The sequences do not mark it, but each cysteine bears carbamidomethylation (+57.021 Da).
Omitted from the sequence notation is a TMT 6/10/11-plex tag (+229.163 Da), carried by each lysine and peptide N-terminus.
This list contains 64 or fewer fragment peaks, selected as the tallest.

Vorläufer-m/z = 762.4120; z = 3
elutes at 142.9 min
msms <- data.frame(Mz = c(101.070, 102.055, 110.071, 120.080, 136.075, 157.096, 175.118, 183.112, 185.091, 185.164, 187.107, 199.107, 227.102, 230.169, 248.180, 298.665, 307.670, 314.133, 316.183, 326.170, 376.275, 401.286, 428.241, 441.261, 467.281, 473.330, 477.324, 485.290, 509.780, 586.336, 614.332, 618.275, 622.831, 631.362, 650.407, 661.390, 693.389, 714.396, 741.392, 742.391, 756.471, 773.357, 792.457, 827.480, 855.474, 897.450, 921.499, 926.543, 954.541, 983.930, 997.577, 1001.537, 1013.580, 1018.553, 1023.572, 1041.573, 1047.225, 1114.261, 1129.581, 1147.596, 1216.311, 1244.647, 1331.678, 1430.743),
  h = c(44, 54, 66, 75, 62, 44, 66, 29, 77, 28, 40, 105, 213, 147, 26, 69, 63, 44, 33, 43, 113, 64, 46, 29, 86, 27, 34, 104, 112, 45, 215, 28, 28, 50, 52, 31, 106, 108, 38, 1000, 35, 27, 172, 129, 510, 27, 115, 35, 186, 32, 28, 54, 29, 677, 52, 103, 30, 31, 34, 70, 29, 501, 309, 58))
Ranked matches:
1. GPTEQLVSPEPEVYEILR (secure, 99%)
Modified residues: only the fixed ones
Chemical formula: C100[13C]4H166N23[15N]O33
Error: -0.5 ppm
Cleavages seen: 13 of 17
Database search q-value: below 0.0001
Protein match: protein-serine/threonine phosphatase (PPM1B, A0ABI7XXW5)
Protein's organism: Felis catus
Precursor neutral mass: 2284.214 Da
Fragment matches: {"y1": 175.118, "y3": 401.286, "y5": 693.389, "y6": 792.457, "y7": 921.499, "y8": 1018.553, "y8++": 509.780, "y9": 1147.596, "y10": 1244.647, "y10++": 622.831, "y11": 1331.678, "y12": 1430.743, "b3": 485.290, "b4": 614.332, "b5": 742.391, "b6": 855.474, "b7": 954.541, "b8": 1041.573, "y9-H2O": 1129.581, "b3-H2O": 467.281, "b8-H2O": 1023.572, "a4": 586.336, "a5": 714.396, "a6": 827.480, "a7": 926.543, "a8": 1013.580, "int SP-CO": 157.096, "int SP": 185.091, "int VS": 187.107, "int PT": 199.107, "int PE": 227.102, "int SPE": 314.133, "int PEV": 326.170, "int PEVYE": 618.275, "immonium Q": 101.070, "immonium E": 102.055, "immonium Y": 136.075, "tag ion": 230.169}

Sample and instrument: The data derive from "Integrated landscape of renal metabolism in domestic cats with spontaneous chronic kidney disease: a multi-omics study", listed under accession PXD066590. The sample was taken from Felis catus. Sample details: material: kidney cortex. For digestion, trypsin was used. Data were collected on Orbitrap Fusion Lumos.